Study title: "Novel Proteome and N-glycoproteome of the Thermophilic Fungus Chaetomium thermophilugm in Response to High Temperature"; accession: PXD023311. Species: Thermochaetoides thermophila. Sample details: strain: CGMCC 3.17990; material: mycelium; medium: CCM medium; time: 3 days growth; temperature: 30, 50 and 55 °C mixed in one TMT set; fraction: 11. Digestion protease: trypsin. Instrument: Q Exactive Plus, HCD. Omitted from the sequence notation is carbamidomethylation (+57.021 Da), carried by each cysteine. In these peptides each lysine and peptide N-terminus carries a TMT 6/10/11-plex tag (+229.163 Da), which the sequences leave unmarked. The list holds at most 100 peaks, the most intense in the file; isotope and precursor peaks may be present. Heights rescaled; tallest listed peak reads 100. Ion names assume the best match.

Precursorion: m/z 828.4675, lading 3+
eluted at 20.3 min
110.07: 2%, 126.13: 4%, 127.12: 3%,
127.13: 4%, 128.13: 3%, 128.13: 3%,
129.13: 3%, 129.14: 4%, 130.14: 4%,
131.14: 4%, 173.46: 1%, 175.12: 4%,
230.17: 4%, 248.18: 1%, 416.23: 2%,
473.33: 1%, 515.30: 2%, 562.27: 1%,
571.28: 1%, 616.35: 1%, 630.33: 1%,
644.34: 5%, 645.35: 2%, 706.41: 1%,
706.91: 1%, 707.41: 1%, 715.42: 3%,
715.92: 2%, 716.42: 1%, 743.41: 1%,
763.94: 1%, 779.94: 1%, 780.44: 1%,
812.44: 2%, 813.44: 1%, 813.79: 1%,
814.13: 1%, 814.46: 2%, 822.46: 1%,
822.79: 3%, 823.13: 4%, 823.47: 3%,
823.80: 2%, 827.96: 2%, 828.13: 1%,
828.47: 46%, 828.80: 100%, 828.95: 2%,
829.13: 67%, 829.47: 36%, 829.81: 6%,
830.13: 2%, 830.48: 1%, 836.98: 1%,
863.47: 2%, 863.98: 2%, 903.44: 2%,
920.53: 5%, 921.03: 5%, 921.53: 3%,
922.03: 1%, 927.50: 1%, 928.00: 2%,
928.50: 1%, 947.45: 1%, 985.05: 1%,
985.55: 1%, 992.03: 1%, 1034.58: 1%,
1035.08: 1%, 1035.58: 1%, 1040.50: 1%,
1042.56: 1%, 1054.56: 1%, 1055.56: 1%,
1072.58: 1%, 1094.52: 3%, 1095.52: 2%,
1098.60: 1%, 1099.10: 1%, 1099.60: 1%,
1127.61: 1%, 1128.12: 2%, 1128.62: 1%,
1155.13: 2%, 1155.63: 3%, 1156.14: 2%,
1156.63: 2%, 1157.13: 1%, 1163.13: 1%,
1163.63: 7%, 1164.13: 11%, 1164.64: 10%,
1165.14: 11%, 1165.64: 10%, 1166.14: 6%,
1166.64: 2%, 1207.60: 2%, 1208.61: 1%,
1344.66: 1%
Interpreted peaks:
prec 3+ 13C: 828.80
prec 3+ 13C2: 829.13
prec 3+: 828.47
prec 3+ 13C3: 829.47
b4: 644.34
y14 2+ 13C: 921.03
y14 2+: 920.53
reporter: 130.14
reporter: 127.13
reporter: 129.14
prec-NH3 3+ 13C: 823.13
reporter: 131.14
reporter: 126.13
y1: 175.12
intact tag: 230.17
reporter: 127.12
prec-NH3 3+: 822.79
reporter: 128.13
y10 2+: 715.42
y14 2+ 13C2: 921.53
b17 2+ 13C: 1155.63
reporter: 129.13
reporter: 128.13
prec-NH3 3+ 13C2: 823.47
b6: 812.44
b17 2+ 13C3: 1156.63
b13 2+ 13C: 928.00
b2: 416.23
b3: 515.30
y10 2+ 13C: 715.92
b17 2+ 13C2: 1156.14
b17 2+: 1155.13
b4 13C: 645.35
b12 2+ 13C: 863.98
prec-NH3 3+ 13C3: 823.80
b12 2+: 863.47
y16 2+ 13C: 1035.08
y17 2+: 1099.10
b13 2+: 927.50
y17 2+ 13C: 1099.60
prec-H2O 3+: 822.46
b9 2+: 706.41
b9 2+ 13C: 706.91
y16 2+: 1034.58
y9: 1072.58
b8: 1054.56
y15 2+ 13C: 985.55
y14 2+ 13C3: 922.03
b6 13C: 813.44
b13 2+ 13C2: 928.50
b8 13C: 1055.56
y15 2+: 985.05
y11 2+: 779.94
b16 2+: 1098.60
a4: 616.35
y16 2+ 13C2: 1035.58
y10 2+ 13C2: 716.42
b9 2+ 13C2: 707.41
y11 2+ 13C: 780.44
Peptide candidates:
1) GEVEPAIEKNEAQQTLLR 99%
Formula: C102[13C]8H185N27[15N]2O35; Calculated monoisotopic mass: 2482.3797 Da; Error: +0.4 ppm; Backbone bonds with an ion: 12 of 17; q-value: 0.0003